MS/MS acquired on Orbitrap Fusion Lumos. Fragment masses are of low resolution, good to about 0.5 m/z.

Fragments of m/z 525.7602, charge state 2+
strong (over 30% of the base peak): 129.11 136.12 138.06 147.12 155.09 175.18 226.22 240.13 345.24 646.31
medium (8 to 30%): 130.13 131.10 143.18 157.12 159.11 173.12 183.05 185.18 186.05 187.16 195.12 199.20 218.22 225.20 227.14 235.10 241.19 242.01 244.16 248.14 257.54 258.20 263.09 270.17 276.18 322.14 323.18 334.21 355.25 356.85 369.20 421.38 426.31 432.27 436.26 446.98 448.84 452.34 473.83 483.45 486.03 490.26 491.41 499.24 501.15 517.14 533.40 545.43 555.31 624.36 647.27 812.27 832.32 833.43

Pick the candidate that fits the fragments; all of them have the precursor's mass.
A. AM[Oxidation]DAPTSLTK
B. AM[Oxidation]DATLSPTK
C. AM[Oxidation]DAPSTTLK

The answer is B.

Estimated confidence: 99%
Ion assignments: y1-H2O (129.11), y1 (147.12), y2 (248.14), b3 (334.21), y3 (345.24), y4 (432.27), y9 2+ (490.26), y5 (545.43), y6 (646.31), y6 iso1 (647.27), y8 (832.32)